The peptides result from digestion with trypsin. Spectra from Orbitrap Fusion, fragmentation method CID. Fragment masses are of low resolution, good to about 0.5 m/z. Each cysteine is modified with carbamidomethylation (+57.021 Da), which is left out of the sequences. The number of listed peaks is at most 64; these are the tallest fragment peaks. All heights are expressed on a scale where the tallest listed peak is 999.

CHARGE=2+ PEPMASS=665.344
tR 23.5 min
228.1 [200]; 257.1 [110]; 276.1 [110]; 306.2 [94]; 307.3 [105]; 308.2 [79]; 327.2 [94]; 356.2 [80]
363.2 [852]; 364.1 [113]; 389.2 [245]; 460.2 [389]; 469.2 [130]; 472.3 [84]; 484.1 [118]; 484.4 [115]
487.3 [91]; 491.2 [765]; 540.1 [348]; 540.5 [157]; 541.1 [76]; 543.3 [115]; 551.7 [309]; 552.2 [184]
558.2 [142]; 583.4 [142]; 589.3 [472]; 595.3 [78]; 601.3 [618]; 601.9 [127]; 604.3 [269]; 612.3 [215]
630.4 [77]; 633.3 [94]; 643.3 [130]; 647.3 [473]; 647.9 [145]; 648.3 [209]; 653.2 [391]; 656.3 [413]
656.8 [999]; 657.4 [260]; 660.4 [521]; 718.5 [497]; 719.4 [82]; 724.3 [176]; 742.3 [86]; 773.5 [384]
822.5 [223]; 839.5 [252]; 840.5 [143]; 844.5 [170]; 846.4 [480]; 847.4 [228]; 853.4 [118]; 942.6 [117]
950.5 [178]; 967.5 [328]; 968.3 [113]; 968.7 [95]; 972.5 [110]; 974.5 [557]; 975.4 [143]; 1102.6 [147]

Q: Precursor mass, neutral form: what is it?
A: 1328.673 Da, obtained as 2 × (m/z − 1.00728).

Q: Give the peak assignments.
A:
y2 276.1
y3 363.2
y4 491.2
y5 604.3
y6 718.5
y7 846.4
y8 974.5
y9 1102.6
y9++ 551.7
y10++ 601.3
b3 228.1
b4 356.2
b6 612.3
b8 839.5
b9 967.5
b6-NH3 595.3
b8-NH3 822.5
b9-NH3 950.5
precursor-H2O++ 656.3
y3 M+1 364.1
y6 M+1 719.4
b8 M+1 840.5
y7 M+1 847.4
b9 M+1 968.3
y8 M+1 975.4

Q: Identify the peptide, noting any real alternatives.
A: GAVQQQNLQSTR
ID confidence: very high, 99%